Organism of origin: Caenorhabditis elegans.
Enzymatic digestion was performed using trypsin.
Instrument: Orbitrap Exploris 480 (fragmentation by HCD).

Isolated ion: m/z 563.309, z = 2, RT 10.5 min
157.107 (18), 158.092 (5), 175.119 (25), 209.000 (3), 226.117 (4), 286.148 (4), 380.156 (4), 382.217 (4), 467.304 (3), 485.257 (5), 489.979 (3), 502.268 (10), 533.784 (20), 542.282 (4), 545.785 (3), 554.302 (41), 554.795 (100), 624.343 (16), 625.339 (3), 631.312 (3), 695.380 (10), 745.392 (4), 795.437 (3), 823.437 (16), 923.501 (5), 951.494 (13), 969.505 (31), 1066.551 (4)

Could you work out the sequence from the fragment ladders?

Precursor (2+) at m/z 563.309: neutral mass 1124.603 Da.

Reading the y ions from the C-terminus, with water plus a proton (19.018) as the start:
y1 175.119: +156.101 = R
y ion 502.268: +327.149 = a gap (residues unknown)
y ion 631.312: +129.044 = E
y ion 969.505: +338.193 = a gap (residues unknown)
Last y ion to whole peptide (MH+): 156.11 = R

b series, read from the N-terminus, beginning at a proton (1.007):
b ion 382.217: +381.210 = a gap (residues unknown)
b ion 624.343: +242.126 = a mass that would fit E + L/I, or K + N
b ion 695.380: +71.037 = A
b ion 823.437: +128.057 = Q
b ion 951.494: +128.057 = Q
How far from the last b ion to MH+ minus water? 156.11 = R

The complement of y 969.505 lies 225.10 from b 382.217: a mass that would fit P + Q
The complement of y 631.312 lies 113.09 from b 382.217: L/I

Combined: R<gap 225.10>LEAQQR. These steps give only the mass of each gap. L = Leu or Ile.

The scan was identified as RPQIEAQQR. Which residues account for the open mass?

225.10 = PQ (calculated 225.111)
The peptide's calculated mass is 1124.605 Da.

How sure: very high
Ion assignments: y1 175.12 | y4 502.27 | y5 631.31 | y8 969.51 | y8++ 485.26 | b3 382.22 | b5 624.34 | b6 695.38 | b7 823.44 | b8 951.49 | y1-H2O 157.11 | y1-NH3 158.09 | y2-NH3 286.15 | a7 795.44 | a8 923.50 | prec-H2O++ 554.30 | prec-NH3++ 554.80 | internal PQ 226.12